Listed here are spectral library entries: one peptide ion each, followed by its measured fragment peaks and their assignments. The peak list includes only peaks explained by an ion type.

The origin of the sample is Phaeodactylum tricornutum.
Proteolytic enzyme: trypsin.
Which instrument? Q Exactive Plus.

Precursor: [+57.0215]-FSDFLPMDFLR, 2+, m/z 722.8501
BEGIN PEAKS
120.081 / 469 <imm(F)>
175.119 / 283 <y1>
177.102 / 1000 <a1>
211.145 / 63 <int. LP>
264.134 / 91 <a2>
274.118 / 93 <b2-18>
292.128 / 125 <b2>
344.125 / 83 <int. PMD>
389.145 / 132 <b3-18>
407.156 / 377 <b3>
435.270 / 232 <y3>
761.360 / 83 <y6-17>
778.390 / 842 <y6>
891.477 / 135 <y7>
1038.539 / 204 <y8>
1153.564 / 207 <y9>
1240.604 / 179 <y10>
END PEAKS
Chance of being right: 85%

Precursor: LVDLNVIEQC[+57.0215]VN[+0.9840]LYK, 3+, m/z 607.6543
BEGIN PEAKS
129.102 / 534 <y1-18>
130.086 / 230 <y1-17>
136.075 / 765 <imm(Y)>
147.112 / 600 <y1>
185.164 / 737 <a2>
201.123 / 606 <int. DL-28>
213.159 / 277 <b2>
228.133 / 139 <int. LN>
229.117 / 420 <int. DL>
310.175 / 654 <y2>
327.201 / 308 <int. LNV>
328.185 / 533 <b3>
343.160 / 592 <int. DLN>
423.258 / 465 <y3>
442.228 / 655 <int. VDLN>
538.285 / 1000 <y4>
555.310 / 420 <b5>
637.352 / 526 <y5>
654.379 / 337 <b6>
797.386 / 318 <y6>
1054.487 / 265 <y8>
END PEAKS
Chance of being right: 99%

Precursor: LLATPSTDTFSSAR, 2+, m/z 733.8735
BEGIN PEAKS
120.081 / 78 <imm(F)>
145.097 / 43 <int. AT-28>
173.092 / 153 <int. AT>
175.119 / 124 <y1>
185.092 / 61 <int. PS>
185.128 / 48 <int. LA>
199.180 / 504 <a2>
227.175 / 548 <b2>
268.166 / 65 <int. LAT-18>
286.176 / 84 <int. LAT>
298.212 / 202 <b3>
381.250 / 38 <b4-18>
399.260 / 62 <b4>
420.220 / 48 <y4>
534.751 / 204 <y10^2>
567.287 / 47 <y5>
576.270 / 36 <y11-18^2>
585.271 / 45 <y11^2>
611.788 / 85 <y12-18^2>
668.335 / 201 <y6>
783.362 / 75 <y7>
884.409 / 103 <y8>
971.440 / 163 <y9>
1050.486 / 46 <y10-18>
1051.476 / 56 <y10-17>
1068.494 / 1000 <y10>
1169.543 / 116 <y11>
1222.559 / 41 <y12-18>
1240.577 / 233 <y12>
END PEAKS
Chance of being right: 90%